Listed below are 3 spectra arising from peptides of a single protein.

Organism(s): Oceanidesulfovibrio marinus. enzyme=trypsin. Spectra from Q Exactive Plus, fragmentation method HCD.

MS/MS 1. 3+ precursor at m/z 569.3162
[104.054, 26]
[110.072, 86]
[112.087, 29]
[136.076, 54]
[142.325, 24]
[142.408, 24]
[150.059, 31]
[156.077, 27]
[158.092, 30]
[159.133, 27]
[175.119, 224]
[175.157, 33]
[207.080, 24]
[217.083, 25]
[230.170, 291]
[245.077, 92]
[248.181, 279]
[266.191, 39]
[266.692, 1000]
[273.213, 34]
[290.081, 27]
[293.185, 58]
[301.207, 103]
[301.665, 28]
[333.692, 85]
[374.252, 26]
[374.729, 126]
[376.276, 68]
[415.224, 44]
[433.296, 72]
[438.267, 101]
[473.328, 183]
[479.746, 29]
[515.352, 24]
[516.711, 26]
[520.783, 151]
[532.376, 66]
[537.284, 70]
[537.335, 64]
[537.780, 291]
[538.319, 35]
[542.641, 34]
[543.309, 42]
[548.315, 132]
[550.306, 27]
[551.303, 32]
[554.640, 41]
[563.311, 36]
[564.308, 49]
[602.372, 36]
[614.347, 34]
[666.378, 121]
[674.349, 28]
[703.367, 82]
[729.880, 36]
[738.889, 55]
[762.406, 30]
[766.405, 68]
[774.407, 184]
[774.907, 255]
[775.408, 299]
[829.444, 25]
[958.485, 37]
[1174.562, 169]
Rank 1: [TMT6plex]-AHVEYETDK[TMT6plex]R
Probability: 0.99
Peak identities: imm(H) (110.072), imm(R-NH3) (112.087), imm(Y) (136.076), y1-NH3 (158.092), y1 (175.119), internal-TD (217.083), whole tag (230.170), y2(2+) (266.692), a1 (273.213), b1 (301.207), b4(2+) (333.692), y4(2+) (374.729), b5(2+) (415.224), b2 (438.267), b6(2+) (479.746), y2-NH3 (515.352), y6(2+) (520.783), y2 (532.376), b3 (537.335), precursor-H2O(3+) (563.311), b4 (666.378), y9(2+) (703.367), b9(2+) (766.405), b5 (829.444), b6 (958.485), b8 (1174.562)

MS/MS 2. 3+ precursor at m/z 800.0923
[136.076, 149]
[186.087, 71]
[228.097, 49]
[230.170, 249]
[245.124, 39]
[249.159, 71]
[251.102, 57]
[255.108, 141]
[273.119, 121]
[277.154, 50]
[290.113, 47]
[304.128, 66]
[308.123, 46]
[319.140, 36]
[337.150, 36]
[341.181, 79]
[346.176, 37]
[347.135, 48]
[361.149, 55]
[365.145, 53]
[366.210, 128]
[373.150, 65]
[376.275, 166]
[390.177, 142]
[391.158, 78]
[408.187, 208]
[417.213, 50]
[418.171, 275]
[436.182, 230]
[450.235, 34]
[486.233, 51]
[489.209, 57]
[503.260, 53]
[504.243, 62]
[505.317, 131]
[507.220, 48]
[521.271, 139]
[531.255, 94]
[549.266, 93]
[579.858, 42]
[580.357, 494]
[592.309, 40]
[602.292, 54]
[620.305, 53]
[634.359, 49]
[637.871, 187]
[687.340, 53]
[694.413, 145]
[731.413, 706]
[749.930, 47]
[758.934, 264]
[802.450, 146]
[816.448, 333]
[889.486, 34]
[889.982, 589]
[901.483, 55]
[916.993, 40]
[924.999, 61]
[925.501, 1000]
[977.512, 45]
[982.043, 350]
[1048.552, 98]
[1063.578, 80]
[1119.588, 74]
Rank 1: AGGSYIAFDEIDK[TMT6plex]APEEK[TMT6plex]
Probability: 0.99
Peak identities: imm(Y) (136.076), b3 (186.087), whole tag (230.170), a4 (245.124), internal-YI-CO (249.159), internal-SY (251.102), b4-H2O (255.108), b4 (273.119), internal-YI (277.154), internal-GSY-H2O (290.113), internal-GSY (308.123), internal-GGSY (365.145), y4(2+) (366.210), y1 (376.275), a5 (408.187), b5-H2O (418.171), b5 (436.182), y2 (505.317), a6 (521.271), b6-H2O (531.255), b6 (549.266), y6(2+) (580.357), a7 (592.309), b7-H2O (602.292), b7 (620.305), y3 (634.359), y7(2+) (637.871), y8(2+) (694.413), y4 (731.413), y9-H2O(2+) (749.930), y9(2+) (758.934), y5 (802.450), y10(2+) (816.448), y11(2+) (889.982), y12-NH3(2+) (916.993), y12(2+) (925.501), y13(2+) (982.043), y14(2+) (1063.578)

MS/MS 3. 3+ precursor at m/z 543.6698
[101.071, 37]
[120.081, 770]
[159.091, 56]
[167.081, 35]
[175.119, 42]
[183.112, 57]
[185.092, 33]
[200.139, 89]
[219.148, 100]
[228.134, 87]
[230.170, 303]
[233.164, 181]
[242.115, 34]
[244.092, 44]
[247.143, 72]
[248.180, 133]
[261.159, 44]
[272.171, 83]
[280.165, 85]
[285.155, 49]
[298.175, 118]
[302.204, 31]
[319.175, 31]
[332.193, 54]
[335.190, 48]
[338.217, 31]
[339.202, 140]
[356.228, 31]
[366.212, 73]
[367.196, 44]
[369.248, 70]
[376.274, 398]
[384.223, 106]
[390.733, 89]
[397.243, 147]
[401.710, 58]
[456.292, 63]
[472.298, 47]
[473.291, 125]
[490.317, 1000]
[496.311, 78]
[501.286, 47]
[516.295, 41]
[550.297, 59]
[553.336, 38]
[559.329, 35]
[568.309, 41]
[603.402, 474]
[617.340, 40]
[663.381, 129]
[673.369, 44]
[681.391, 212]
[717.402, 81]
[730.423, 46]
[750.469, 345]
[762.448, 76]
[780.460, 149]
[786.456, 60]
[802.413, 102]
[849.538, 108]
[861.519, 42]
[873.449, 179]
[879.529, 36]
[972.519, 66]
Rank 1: QVGVPSLVVFLNK[TMT6plex]
Probability: 0.99
Peak identities: a1 (101.071), imm(F) (120.081), internal-PS-H2O (167.081), internal-PS (185.092), a2 (200.139), internal-VF-CO (219.148), b2 (228.134), whole tag (230.170), internal-FL-CO (233.164), internal-VF (247.143), internal-FL (261.159), internal-PSL-H2O (280.165), b3 (285.155), internal-PSL (298.175), y3(2+) (302.204), a4 (356.228), b4-H2O (366.212), b4-NH3 (367.196), y1 (376.274), b4 (384.223), internal-VPSL (397.243), y2-NH3 (473.291), y2 (490.317), internal-PSLVV (496.311), b6-H2O (550.297), b6 (568.309), y3 (603.402), b7-H2O (663.381), b7 (681.391), y4 (750.469), b8-H2O (762.448), b8 (780.460), y5 (849.538), b9-H2O (861.519), b9 (879.529)

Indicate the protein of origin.
Elongation factor Tu (tuf, A0ABX6NCX7).

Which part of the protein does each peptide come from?
AGGSYIAFDEIDKAPEEK (40-57), AHVEYETDKR (66-75), QVGVPSLVVFLNK (125-137).

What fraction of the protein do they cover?
10% of the sequence (41 out of 397 residues).